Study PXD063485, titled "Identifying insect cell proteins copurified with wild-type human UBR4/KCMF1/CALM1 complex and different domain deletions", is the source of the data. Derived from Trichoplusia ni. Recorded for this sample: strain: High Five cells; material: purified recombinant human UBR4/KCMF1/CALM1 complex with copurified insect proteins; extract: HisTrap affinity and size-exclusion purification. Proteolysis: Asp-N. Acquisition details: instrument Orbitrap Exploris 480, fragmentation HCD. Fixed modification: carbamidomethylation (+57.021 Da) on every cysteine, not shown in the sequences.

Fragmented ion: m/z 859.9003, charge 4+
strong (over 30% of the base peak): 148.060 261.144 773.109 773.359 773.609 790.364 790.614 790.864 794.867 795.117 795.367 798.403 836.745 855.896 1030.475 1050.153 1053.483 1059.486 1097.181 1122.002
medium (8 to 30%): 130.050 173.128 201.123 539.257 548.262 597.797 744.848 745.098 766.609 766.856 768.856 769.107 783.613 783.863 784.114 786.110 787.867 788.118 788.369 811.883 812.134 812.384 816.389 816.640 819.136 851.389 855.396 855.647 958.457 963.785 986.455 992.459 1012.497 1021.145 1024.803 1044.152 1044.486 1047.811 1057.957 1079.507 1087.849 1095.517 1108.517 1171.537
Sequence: [Acetyl]-ASSNEARVTHVKVSENRDRVDDYCGSNSLE (highly likely)
Precursor mass error: +0.3 ppm
Share of listed intensity explained: 42%
Backbone bonds with an ion: 13 of 29
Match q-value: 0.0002
Precursor neutral mass: 3435.572 Da
Residues whose order the peaks leave open: N4-T9, V13-D21, Y23-S26
What each peak is:
130.050 y1-H2O+
148.060 y1+
261.144 y2+
539.257 b10-H2O++
548.262 b10++
597.797 b11++
788.118 y27++++
788.369 y27++++ M+1
798.403 b21+++
836.745 b22+++
855.396 parent-H2O++++
855.647 parent-NH3++++
855.896 parent-NH3++++ M+1
958.457 b9+
992.459 b26+++
1030.475 b27+++
1057.957 y18++
1059.486 b28+++
1079.507 y28+++
1095.517 b10+
1097.181 b29+++
1108.517 y29+++
1122.002 y19++
1171.537 y20++